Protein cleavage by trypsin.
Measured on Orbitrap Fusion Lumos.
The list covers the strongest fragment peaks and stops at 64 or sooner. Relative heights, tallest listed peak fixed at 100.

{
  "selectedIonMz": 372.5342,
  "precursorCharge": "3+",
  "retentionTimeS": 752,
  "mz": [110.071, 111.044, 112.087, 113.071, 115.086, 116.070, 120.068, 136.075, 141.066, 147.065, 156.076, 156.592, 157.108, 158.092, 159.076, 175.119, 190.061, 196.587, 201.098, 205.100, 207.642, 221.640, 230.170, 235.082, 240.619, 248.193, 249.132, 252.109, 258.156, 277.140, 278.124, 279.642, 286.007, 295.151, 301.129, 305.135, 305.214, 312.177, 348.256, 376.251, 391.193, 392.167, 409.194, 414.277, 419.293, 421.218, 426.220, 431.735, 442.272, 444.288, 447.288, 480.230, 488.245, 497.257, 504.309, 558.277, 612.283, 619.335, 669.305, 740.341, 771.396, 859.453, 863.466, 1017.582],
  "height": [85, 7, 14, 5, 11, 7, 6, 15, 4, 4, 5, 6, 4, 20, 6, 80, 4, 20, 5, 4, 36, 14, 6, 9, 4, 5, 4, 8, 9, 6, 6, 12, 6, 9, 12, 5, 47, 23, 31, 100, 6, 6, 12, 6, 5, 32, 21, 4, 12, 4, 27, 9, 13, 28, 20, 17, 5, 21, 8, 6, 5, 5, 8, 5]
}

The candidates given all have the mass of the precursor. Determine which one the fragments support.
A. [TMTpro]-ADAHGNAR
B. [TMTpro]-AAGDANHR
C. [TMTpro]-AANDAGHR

B, i.e. [TMTpro]-AAGDANHR. Matched b and y ions by option: 3 for A, 13 for B and 7 for C.

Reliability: near certain, 99%
Labelled peaks: H immonium 110.071, R-NH3 immonium 112.087, y2++ 156.592, y1-H2O 157.108, y1-NH3 158.092, y1 175.119, y3-NH3++ 205.100, y4-NH3++ 240.619, y4++ 249.132, int NH 252.109, y2-NH3 295.151, tag ion 305.214, y2 312.177, a1 348.256, b1 376.251, y3-NH3 409.194, a2 419.293, y3 426.220, b2 447.288, y4-NH3 480.230, y4 497.257, b3 504.309, y5 612.283, b4 619.335, y6 669.305, y7 740.341